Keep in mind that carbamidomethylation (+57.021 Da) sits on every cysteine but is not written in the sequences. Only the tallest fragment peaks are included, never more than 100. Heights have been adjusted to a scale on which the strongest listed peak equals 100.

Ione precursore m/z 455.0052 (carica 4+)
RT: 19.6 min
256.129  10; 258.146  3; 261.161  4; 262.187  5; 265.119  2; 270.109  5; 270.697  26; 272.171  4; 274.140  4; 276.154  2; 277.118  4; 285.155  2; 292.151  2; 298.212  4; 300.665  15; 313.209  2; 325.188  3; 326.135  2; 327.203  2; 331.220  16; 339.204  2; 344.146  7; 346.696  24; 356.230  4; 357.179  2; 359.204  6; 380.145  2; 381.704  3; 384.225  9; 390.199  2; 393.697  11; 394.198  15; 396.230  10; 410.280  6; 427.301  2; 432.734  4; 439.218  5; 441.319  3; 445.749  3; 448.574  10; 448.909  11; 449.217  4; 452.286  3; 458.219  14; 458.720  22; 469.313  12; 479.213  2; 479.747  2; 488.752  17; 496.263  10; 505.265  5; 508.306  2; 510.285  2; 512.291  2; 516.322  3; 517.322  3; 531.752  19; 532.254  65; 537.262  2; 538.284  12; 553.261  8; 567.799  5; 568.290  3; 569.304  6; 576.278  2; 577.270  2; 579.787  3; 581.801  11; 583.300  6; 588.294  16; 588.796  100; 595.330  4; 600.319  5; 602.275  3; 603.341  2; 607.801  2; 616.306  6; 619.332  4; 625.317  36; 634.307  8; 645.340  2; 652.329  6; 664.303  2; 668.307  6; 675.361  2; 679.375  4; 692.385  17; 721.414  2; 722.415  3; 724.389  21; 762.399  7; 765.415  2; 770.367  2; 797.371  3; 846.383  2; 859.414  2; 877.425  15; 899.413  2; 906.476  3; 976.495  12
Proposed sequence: LKNLVSSVVDKETQEK
Chance of being right: 0.99
PTMs: none | Chemical formula: C78H137N21O28 | Calculated monoisotopic mass: 1815.9942 Da | Intensity explained: 23% | Bonds covered: 11 of 15 | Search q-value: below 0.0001 | Protein match: PrkA protein (prkA, Q1D060) | Protein positions: 635-650 | Species: Myxococcus xanthus | Precursor neutral mass: 1815.992 Da | Residues the ladder does not order: L1-N3, T13-Q14, E15-K16
What each peak is:
internal VSS-H2O	256.129
y2-H2O	258.146
internal VSS	274.140
y2	276.154
internal NLV	327.203
b3-NH3	339.204
b3	356.230
y6²⁺	381.704
y7²⁺	439.218
a4	441.319
b4-NH3	452.286
b4	469.313
y8-H2O²⁺	479.747
y8²⁺	488.752
y4	505.265
y9²⁺	538.284
y10²⁺	581.801
y11-H2O²⁺	616.306
y11²⁺	625.317
y5	634.307
y6	762.399
y7-H2O	859.414
y7	877.425
y8	976.495

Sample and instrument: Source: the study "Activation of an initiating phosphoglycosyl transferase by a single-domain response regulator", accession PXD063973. The biological material was derived from Myxococcus xanthus DK 1622. Sample details: strain: DK1622 background; material: cells. Digestion of the proteins employed trypsin. Instrument used: Orbitrap Exploris 480. Fragmentation used: HCD.